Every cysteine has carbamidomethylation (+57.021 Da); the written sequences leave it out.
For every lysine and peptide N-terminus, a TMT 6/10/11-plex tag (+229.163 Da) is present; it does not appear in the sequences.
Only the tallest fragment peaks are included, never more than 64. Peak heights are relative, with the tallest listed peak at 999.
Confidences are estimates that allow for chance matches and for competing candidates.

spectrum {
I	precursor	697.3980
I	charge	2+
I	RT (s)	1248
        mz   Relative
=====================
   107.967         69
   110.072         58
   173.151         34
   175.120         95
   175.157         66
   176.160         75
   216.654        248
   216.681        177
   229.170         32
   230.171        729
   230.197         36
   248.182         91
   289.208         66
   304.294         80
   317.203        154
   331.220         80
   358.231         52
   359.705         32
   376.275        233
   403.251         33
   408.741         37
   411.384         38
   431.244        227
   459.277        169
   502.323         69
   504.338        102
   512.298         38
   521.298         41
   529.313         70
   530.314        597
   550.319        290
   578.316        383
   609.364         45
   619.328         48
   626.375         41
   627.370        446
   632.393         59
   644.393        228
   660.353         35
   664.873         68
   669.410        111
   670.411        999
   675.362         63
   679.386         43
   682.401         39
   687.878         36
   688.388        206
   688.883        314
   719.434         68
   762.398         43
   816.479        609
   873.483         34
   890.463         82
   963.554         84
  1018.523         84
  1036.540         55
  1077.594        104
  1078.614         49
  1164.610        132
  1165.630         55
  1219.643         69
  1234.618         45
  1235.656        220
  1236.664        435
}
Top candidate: SNFPSQQK
Conf.: very high
Formula: C56[13C]8H102N14[15N]2O18
Theoretical neutral mass: 1392.7767 Da
Matched intensity: 42%
From protein: Trifunctional purine biosynthetic protein adenosine-3 (Gart, A6JLG8)
Position in protein: 799-806
Fragment annotation: {"230.171": "intact tag", "289.208": "a1+", "317.203": "b1+", "376.275": "y1+", "403.251": "a2+", "408.741": "y5++", "431.244": "b2+", "504.338": "y2+", "550.319": "a3+", "578.316": "b3+", "632.393": "y3+", "675.362": "b4+", "688.388": "precursor-H2O++", "688.883": "precursor-NH3++", "719.434": "y4+", "762.398": "b5+", "816.479": "y5+", "890.463": "b6+", "963.554": "y6+", "1018.523": "b7+", "1077.594": "y7+"}

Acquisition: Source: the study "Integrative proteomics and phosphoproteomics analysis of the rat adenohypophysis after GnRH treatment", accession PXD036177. Species of origin: Rattus norvegicus. enzyme=trypsin. Instrument: Q Exactive HF, HCD.